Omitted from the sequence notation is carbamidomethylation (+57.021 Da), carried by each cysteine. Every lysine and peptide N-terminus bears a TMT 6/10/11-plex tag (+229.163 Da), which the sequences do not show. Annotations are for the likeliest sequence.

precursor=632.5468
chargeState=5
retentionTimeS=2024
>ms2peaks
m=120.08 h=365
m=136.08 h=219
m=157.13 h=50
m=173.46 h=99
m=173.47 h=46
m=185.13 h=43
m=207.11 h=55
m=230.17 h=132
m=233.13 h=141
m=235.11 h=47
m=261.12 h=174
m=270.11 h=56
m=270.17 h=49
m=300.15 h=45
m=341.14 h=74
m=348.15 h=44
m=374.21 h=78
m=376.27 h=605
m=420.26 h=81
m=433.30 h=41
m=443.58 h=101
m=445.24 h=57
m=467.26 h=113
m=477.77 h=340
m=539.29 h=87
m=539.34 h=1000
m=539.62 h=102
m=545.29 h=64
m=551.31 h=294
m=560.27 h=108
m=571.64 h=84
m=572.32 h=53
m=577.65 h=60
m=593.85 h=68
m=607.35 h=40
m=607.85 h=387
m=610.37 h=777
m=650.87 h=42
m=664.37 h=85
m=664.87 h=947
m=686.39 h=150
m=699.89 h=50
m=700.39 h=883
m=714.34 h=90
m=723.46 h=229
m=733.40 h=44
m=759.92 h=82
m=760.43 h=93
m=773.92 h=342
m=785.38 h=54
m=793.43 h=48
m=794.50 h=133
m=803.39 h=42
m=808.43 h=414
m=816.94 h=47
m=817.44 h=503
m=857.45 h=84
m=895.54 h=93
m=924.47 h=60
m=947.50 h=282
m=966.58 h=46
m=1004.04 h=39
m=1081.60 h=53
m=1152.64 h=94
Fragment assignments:
m/z 539.34: y2
m/z 664.87: b7++
m/z 700.39: b8++
m/z 610.37: y3
m/z 376.27: y1
m/z 817.44: b10++
m/z 808.43: b10-H2O++
m/z 607.85: b6++
m/z 120.08: imm(F)
m/z 773.92: b9++
m/z 477.77: b4++
m/z 551.31: b5++
m/z 947.50: b12++
m/z 723.46: y4
m/z 136.08: imm(Y)
m/z 261.12: int(PY)
m/z 233.13: int(PY-CO)
m/z 794.50: y5
m/z 230.17: tag ion
m/z 467.26: b8+++
m/z 560.27: int(PYIAD)
m/z 443.58: b7+++
m/z 1152.64: y9
m/z 895.54: y6
m/z 857.45: b11-NH3++
m/z 420.26: b3++
m/z 374.21: int(PYI)
m/z 545.29: b10+++
m/z 577.65: b11+++
m/z 445.24: int(PYIA)
m/z 207.11: int(FS-CO)
m/z 1081.60: y8
m/z 157.13: int(IA-CO)
m/z 270.17: y2++
m/z 235.11: int(FS)
m/z 966.58: y7
m/z 300.15: int(IAD)
m/z 348.15: int(SPY)
m/z 185.13: int(IA)
m/z 1004.04: b13++
Top hit: HKDDFLNAFSPYIADATALAYK
Estimated confidence: 0.99
Error: -2.5 ppm; Intensity explained: 85%; Backbone bonds with an ion: 19 of 21; Source protein: CID domain-containing protein (CTHT_0067800, G0SGW4)

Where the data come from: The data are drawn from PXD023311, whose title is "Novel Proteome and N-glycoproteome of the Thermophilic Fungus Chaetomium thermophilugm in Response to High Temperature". Organism of origin: Thermochaetoides thermophila. Conditions of this sample: strain: CGMCC 3.17990; material: mycelium; medium: CCM medium; time: 3 days growth; temperature: 30, 50 and 55 °C mixed in one TMT set; fraction: 1. Proteolysis was carried out with trypsin. Note that the data were acquired on Q Exactive Plus with HCD fragmentation.